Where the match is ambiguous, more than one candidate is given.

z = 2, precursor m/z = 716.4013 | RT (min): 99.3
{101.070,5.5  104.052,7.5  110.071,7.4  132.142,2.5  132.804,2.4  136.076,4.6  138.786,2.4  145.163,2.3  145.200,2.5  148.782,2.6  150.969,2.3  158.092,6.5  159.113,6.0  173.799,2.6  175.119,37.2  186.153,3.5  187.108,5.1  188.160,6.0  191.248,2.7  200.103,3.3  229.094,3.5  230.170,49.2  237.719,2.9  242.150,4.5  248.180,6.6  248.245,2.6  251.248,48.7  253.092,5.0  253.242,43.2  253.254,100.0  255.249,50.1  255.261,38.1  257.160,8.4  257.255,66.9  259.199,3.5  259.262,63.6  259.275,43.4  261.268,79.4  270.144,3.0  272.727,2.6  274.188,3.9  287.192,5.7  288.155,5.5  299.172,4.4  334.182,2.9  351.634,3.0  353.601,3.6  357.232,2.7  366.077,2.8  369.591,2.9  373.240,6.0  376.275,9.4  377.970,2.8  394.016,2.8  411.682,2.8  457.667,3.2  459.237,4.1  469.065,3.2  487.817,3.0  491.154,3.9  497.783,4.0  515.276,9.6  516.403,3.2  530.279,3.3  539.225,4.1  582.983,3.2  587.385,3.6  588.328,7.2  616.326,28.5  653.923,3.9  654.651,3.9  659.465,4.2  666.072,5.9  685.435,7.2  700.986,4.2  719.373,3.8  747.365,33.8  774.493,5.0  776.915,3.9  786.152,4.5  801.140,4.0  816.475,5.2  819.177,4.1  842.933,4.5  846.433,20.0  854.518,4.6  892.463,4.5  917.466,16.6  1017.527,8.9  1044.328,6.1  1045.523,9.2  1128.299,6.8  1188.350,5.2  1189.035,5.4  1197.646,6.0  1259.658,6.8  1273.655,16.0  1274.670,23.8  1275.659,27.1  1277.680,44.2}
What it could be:
1. [TMT6plex]-GNNTMVAQLVR - 0.99
Molecular formula: C57[13C]4H107N18[15N]O18S
Monoisotopic mass: 1430.7867 Da
Precursor mass error: +1.0 ppm
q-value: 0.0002
From protein: Protein zwilch (MGAL_10B024347, A0A8B6DA76)
Location: 493-503
Measured neutral mass: 1430.788 Da
Order not fixed by the main ion series: none
Peak labels:
imm(Q): 101.070
imm(M): 104.052
y1-NH3: 158.092
y1: 175.119
cleaved tag: 230.170
y2-NH3: 257.160
a1: 259.199
y2: 274.188
b1: 287.192
a2: 373.240
b3: 515.276
a4: 588.328
b4: 616.326
y6: 685.435
a5: 719.373
b5: 747.365
y7: 816.475
b6: 846.433
b7: 917.466
a8: 1017.527
b8: 1045.523

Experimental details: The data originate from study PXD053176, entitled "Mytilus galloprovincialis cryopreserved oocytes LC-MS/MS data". Species sampled: Mytilus galloprovincialis. Experimental condition: material: oocytes; multiplexed conditions: seawater control, DMSO 1.5 M, ethylene glycol 1.5 M, each cryoprotectant with flash freezing or monitored slow freezing; fraction: 6. The protease used was trypsin. Note that the instrument was LTQ Orbitrap Elite.